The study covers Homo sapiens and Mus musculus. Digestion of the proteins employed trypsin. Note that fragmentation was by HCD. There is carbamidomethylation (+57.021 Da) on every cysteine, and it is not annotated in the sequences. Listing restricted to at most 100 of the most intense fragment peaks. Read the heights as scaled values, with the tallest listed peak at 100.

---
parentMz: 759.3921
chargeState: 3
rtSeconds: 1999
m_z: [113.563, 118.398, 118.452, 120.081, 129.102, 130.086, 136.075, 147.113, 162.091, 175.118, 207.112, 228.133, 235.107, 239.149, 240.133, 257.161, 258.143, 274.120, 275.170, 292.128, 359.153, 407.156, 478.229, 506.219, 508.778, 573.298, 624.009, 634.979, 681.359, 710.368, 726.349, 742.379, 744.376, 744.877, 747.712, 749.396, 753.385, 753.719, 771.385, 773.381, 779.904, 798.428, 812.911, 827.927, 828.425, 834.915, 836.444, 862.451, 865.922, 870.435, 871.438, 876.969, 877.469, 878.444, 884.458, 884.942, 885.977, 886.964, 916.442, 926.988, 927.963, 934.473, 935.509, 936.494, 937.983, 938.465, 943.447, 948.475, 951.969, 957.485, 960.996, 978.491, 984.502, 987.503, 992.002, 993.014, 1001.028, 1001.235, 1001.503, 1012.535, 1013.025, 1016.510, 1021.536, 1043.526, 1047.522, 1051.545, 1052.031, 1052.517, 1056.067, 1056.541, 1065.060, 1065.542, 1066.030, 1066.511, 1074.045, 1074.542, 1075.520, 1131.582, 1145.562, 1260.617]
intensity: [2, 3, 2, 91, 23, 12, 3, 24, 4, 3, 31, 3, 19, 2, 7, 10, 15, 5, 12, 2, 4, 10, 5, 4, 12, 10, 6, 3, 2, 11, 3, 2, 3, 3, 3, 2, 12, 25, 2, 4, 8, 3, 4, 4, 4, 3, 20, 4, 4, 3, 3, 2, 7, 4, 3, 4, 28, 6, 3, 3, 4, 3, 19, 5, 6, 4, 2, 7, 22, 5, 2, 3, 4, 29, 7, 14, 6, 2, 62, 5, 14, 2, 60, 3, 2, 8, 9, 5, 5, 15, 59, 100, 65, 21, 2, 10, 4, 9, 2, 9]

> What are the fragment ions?
y1 +K 147.11, y2 +Q 275.17, y10^2 573.30, y13^2 +ARD 744.38, y14^2 +A 779.90, y15^2 +L 836.44, y16^2 +V 885.98, y17^2 +V 935.51, y18^2 +D 993.01, y19^2 +G 1021.54, y19^3 681.36, y20^2 +S 1065.06, y20^3 710.37, b2 +FS 235.11, b3 +G 292.13, b4 +D 407.16, b5 +V 506.22, b10^2 508.78, b11 +D 1131.58, b12 +E 1260.62, b14^2 +ER 773.38, b16^2 +GQ 865.92, b17^2 +T 916.44, b18^2 +A 951.97, b19^2 +V 1001.50, b20^2 +Q 1065.54, y1-18 129.10, y1-17 130.09, y2-18 257.16, y2-17 258.14, y14-17^2 771.39, y15-17^2 827.93, y16-18^2 876.97, y16-17^2 877.47, y17-17^2 926.99, y18-17^2 984.50, y19-18^2 1012.54, y19-17^2 1013.03, b3-18 274.12, b18-17^2 943.45, b20-18^2 1056.54, a2 207.11, a5 478.23, prec-18^3 753.39, prec-17^3 753.72, int. VQ 228.13, int. SGDV 359.15, imm(F) 120.08, y13^2 iso1 744.88, y15-17^2 iso1 828.43

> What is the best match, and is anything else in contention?
FSGDVVLAARDEERGQTAVQK
Chance of being right: 99%